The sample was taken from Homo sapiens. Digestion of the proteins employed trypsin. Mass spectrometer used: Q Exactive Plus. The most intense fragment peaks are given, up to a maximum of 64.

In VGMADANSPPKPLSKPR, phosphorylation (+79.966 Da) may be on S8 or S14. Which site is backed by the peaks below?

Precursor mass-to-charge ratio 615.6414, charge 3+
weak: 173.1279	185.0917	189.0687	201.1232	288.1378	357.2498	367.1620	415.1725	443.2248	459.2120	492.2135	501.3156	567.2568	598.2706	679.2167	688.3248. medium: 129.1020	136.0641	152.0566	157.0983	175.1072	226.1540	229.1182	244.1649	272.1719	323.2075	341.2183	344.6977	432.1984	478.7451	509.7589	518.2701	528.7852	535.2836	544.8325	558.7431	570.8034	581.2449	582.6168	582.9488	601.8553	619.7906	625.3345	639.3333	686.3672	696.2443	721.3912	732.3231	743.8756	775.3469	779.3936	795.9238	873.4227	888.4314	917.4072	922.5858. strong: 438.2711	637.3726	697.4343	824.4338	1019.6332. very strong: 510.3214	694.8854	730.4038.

The residue carrying it is S8: VGMADANS[Phospho]PPKPLSKPR. Looking at y9^2 at 510.3214, y6 at 697.4343 and y9 at 1019.6332, the match is with S8, not with S14.

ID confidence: confident
Peak identities: y9^2 (510.3214) | y14-H3PO4^2 (730.4038) | y13-H3PO4^2 (694.8854) | y16-H3PO4^2 (824.4338) | y6 (697.4343) | y9 (1019.6332) | y12-H3PO4^2 (637.3726) | y10-H3PO4^2 (544.8325) | y11-H3PO4^2 (601.8553) | a2 (129.1020) | y12^2 (686.3672) | b2 (157.0983) | y15-H3PO4^2 (795.9238) | y14^2 (779.3936) | y16^3 iso1 (582.9488) | y13^2 (743.8756) | int PPK (323.2075) | y8 (922.5858) | y16^3 (582.6168) | y16^2 (873.4227) | y2 (272.1719) | int PK (226.1540) | int LS (201.1232) | b3 (288.1378) | int LS-CO (173.1279) | int GM (189.0687) | y9-H2O^2 (501.3156)